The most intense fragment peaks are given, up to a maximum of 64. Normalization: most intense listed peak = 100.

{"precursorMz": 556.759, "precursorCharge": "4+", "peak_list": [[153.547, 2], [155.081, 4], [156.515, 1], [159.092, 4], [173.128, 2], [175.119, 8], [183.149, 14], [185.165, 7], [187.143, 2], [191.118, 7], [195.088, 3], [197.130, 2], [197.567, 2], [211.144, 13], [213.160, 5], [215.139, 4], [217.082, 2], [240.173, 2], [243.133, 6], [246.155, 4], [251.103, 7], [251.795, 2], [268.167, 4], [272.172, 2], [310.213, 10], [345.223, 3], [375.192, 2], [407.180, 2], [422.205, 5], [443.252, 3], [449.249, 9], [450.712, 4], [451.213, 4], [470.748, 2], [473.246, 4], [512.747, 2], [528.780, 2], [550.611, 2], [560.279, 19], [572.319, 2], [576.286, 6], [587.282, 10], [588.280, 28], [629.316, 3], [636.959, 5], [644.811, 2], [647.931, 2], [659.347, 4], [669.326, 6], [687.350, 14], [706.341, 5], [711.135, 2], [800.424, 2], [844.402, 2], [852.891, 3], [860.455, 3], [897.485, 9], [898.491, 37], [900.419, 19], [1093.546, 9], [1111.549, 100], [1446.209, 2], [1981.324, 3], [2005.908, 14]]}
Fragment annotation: y1+ at 175.12 | a2+ at 191.12 | y5+ at 473.25 | y11++ at 576.29 | y6+ at 588.28 | y18+++ at 636.96 | y12++ at 644.81 | y16++ at 852.89 | y19+ at 2005.91
Proposed sequence: AFPGFDSDVHGLQHQDGPSGR
P(correct): 0.90
Modifications: none
Chemical formula: C96H138N30O32
Matched intensity: 16%
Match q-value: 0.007
Protein's organism: Pseudomonas aeruginosa
Precursor neutral mass: 2223.007 Da
Residues whose order the peaks leave open: A1-F2, G4-F5, D6-V9, G11-Q15, G17-G20

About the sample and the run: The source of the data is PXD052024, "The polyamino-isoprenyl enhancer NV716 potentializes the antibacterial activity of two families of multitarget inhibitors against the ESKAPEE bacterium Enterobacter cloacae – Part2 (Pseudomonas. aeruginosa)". Sample origin: Pseudomonas aeruginosa BWHPSA046. The sample: strain: PAO1; material: total cell lysate; extract: streptavidin enrichment of desthiobiotin-clicked proteins. Cleavage enzyme: trypsin. Measurements were performed with Q Exactive Plus as the instrument. Fragment m/z values are singly charged equivalents where a charge could be assigned, and as recorded otherwise.